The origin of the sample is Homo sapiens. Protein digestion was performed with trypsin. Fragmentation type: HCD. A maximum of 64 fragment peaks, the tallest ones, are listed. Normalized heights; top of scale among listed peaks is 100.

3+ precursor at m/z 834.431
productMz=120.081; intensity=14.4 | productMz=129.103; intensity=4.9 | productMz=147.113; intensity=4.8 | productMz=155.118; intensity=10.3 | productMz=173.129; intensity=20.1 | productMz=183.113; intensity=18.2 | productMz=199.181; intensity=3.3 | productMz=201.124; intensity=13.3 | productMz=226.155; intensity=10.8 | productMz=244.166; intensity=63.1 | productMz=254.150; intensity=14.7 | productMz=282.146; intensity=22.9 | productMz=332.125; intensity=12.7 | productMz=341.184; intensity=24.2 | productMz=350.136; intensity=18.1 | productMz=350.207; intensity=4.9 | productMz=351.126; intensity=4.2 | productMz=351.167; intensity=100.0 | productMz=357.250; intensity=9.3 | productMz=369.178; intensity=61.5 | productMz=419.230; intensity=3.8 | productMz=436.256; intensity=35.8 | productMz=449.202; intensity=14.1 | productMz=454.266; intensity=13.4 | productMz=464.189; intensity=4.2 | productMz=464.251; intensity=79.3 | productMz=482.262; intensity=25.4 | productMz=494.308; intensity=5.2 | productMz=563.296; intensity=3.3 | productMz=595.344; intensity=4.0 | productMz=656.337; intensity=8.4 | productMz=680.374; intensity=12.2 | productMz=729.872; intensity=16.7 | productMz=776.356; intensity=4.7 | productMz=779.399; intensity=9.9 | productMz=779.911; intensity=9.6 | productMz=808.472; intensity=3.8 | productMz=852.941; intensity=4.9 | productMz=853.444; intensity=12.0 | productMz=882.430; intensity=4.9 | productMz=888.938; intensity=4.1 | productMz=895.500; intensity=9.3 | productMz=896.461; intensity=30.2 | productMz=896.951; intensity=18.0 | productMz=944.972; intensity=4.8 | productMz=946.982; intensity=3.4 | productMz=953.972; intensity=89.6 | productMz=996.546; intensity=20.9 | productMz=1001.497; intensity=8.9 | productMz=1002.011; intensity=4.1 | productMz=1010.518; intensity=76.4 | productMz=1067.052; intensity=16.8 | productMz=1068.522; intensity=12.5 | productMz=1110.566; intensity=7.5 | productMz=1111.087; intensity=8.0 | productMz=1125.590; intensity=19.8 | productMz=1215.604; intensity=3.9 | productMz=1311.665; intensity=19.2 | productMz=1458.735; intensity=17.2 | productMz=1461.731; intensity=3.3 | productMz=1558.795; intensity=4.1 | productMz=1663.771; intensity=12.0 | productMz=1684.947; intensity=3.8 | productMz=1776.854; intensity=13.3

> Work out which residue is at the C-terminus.
The residue is lysine (K).

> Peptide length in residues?
Peptide length = 22 residues.

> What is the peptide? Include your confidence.
[Gln->pyro-Glu]-QGLSLIDSFVFWETSKGEHLPK, 99%

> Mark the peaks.
ion	m/z
y1	147.113
y2	244.166
y3	357.250
y4	494.308
y6	680.374
y7	808.472
y8	895.500
y9	996.546
y10	1125.590
y10^2	563.296
y11	1311.665
y11^2	656.337
y12	1458.735
y12^2	729.872
y13^2	779.399
y14^2	852.941
y15^2	896.461
y16^2	953.972
y17^2	1010.518
y18^2	1067.052
y19^2	1110.566
b3	282.146
b4	369.178
b5	482.262
b6	595.344
y1-H2O	129.103
y2-H2O	226.155
y16-H2O^2	944.972
y17-H2O^2	1001.497
y17-NH3^2	1002.011
b4-H2O	351.167
b5-H2O	464.251
a3	254.150
a4	341.184
a5	454.266
int(LS-CO)	173.129
int(LS-H2O)	183.113
int(LS)	201.124
int(DSF-H2O)	332.125
int(DSF)	350.136
int(DSFV)	449.202
immonium F	120.081